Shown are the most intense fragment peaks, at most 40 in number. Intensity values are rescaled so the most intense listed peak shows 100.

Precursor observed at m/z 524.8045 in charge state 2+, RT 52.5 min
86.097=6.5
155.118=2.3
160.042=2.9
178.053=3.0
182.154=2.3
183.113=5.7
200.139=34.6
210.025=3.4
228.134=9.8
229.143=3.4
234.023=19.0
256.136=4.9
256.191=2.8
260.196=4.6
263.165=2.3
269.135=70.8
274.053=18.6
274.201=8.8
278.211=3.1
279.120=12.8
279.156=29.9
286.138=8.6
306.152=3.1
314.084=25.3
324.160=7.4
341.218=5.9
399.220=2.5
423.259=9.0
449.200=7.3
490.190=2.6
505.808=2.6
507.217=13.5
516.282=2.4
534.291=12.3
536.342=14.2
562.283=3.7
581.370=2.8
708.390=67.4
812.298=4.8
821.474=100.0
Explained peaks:
Imm-L/I: 86.097
a2: 200.139
b2: 228.134
y2: 260.196
int LGD: 286.138
b3: 341.218
int LLGD: 399.220
y3: 423.259
int GDLY: 449.200
y4: 536.342
y6: 708.390
y7: 821.474
Assignment: NLLGDLYLK
Match probability: 0.98
Next best: none found
Modified residues: none; Elemental formula: C49H81N11O14; Intensity explained: 49%; Backbone bonds with an ion: 5 of 8; Observed mass: 1047.594 Da; Residues whose order the peaks leave open: N1-L2, G4-D5, L8-K9

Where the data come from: Digestion enzyme: trypsin. MS used: Q Exactive.